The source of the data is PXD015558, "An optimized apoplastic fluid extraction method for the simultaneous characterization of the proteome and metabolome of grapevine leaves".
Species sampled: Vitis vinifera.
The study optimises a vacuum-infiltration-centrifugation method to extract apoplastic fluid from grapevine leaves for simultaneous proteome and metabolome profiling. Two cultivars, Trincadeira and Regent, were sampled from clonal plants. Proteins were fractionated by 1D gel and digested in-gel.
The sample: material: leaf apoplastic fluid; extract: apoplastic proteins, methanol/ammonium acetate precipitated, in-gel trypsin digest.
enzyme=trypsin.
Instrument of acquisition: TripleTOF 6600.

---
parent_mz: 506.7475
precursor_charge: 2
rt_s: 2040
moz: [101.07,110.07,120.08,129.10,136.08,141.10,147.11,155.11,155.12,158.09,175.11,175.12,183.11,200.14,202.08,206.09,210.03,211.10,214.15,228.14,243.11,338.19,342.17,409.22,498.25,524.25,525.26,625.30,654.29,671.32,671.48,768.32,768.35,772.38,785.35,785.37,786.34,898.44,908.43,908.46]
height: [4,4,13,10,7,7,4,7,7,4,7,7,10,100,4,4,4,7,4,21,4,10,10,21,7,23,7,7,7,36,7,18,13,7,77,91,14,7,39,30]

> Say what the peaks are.
175.12: y1 +R
338.19: y2 +Y
409.22: y3 +A
524.25: y4 +D
671.32: y5 +F
785.35: y6 +N
898.44: y7 +L
228.14: b2 +NL
342.17: b3 +N
158.09: y1-NH3
654.29: y5-NH3
768.35: y6-NH3
211.10: b2-NH3
200.14: a2
498.25: p-NH3^2+
120.08: imm(F)
136.08: imm(Y)

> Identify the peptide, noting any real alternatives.
NLNFDAYR
Confidence: 0.99

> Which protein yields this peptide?
Beta-glucosidase 44 (BGLU44_2, A0A438EDM0), residues 148 to 155 (other genes whose proteins hold it: 1).

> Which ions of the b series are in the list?
b2 and b3.

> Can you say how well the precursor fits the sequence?
That is an error of +3.0 ppm, since the calculated m/z is 506.7460.